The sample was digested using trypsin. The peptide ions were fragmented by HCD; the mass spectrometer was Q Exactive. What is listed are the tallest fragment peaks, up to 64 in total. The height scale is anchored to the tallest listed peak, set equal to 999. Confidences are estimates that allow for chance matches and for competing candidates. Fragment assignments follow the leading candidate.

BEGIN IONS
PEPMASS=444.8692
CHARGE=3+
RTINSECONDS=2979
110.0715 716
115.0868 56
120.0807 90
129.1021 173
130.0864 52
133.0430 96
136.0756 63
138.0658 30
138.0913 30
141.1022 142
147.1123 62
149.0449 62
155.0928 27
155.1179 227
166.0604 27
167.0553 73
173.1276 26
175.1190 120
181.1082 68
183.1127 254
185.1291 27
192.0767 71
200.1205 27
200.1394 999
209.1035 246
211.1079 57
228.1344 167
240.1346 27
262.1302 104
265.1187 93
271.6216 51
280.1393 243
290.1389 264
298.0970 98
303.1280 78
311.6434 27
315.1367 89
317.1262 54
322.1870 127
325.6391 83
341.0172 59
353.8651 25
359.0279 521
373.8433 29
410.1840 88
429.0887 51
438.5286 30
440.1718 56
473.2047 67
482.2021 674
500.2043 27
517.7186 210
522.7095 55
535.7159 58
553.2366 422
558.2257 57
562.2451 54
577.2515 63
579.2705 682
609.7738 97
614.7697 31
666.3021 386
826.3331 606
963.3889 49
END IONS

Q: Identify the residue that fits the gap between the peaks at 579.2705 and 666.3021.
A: Peak-to-peak difference 87.0316; matches serine (S), residue mass 87.0320.

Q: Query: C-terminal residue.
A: Arginine, i.e. R.

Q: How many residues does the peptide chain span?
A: A total of 11 residues.

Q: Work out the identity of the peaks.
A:
y1 +R: 175.1190
y2 +F: 322.1870
y4 +PC[Carbamidomethyl]: 579.2705
y4++: 290.1389
y5 +S: 666.3021
y6 +C[Carbamidomethyl]: 826.3331
y7 +H: 963.3889
y7++: 482.2021
y8++ +A: 517.7186
y9++ +A: 553.2366
y10++ +L: 609.7738
b2 +NL: 228.1344
y4-NH3: 562.2451
b2-NH3: 211.1079
b6-NH3++: 325.6391
a2: 200.1394
int. AH-CO: 181.1082
int. LA: 185.1291
int. AH: 209.1035
int. AAH: 280.1393
int. HC[Carbamidomethyl]: 298.0970
int. AAHC[Carbamidomethyl]: 440.1718
imm H: 110.0715
imm F: 120.0807
imm C(cam): 133.0430

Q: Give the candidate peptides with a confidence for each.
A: NLAAHC[Carbamidomethyl]SPC[Carbamidomethyl]FR (99%)

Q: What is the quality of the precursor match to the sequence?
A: Theory gives m/z 444.8694; the error is then -0.4 ppm.

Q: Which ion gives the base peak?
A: m/z 200.1394: a2, the first 2 residues (NL), charge 1+, minus CO.